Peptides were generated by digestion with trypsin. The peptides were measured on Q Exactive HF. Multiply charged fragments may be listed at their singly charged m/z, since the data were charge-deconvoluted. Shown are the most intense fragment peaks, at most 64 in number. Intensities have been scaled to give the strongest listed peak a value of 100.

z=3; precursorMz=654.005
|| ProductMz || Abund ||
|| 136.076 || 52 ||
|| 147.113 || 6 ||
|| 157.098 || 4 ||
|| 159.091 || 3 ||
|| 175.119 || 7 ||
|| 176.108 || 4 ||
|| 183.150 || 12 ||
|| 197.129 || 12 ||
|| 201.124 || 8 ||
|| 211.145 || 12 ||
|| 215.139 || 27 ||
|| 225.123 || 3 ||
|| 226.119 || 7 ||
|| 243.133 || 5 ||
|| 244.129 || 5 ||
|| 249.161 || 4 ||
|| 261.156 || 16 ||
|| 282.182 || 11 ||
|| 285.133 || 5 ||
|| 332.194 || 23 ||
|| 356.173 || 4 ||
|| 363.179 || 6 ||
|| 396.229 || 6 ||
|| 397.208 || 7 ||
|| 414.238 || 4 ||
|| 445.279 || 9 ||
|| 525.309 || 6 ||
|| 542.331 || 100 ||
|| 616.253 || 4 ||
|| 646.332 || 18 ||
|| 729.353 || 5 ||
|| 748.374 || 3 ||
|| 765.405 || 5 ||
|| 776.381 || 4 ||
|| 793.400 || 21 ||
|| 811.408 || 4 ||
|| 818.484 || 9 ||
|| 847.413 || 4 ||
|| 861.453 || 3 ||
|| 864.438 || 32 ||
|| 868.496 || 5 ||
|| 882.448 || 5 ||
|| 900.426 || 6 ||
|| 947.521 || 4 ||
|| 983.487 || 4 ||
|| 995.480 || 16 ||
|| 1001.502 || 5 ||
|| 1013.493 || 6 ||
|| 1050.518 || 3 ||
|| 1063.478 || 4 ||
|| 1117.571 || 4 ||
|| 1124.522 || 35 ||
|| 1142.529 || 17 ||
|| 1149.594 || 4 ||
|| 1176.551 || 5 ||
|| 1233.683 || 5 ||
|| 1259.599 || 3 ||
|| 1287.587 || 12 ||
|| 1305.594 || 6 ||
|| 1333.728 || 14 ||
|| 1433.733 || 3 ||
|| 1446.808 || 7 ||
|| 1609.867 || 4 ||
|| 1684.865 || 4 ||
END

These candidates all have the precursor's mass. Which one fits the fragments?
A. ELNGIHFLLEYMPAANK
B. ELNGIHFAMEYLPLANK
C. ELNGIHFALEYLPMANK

B
Ion types: b and y; matched: 7 for A, 15 for B and 8 for C.

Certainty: firm
Ion assignments: y1 (147.113), y2 (261.156), y3 (332.194), y4 (445.279), y5 (542.331), y7 (818.484), y8 (947.521), y10 (1149.594), y12 (1433.733), b2 (243.133), b7 (811.408), b8 (882.448), b9 (1013.493), b10 (1142.529), b11 (1305.594), y2-NH3 (244.129), y5-NH3 (525.309), y13-NH3++ (765.405), b2-H2O (225.123), b6-H2O (646.332), b7-H2O (793.400), b7-H2O++ (397.208), b8-H2O (864.438), b9-H2O (995.480), b10-H2O (1124.522), b11-H2O (1287.587), a2 (215.139), int LP-CO (183.150), int LP (211.145), int PLA (282.182), int HF (285.133), int HFA (356.173), imm(Y) (136.076)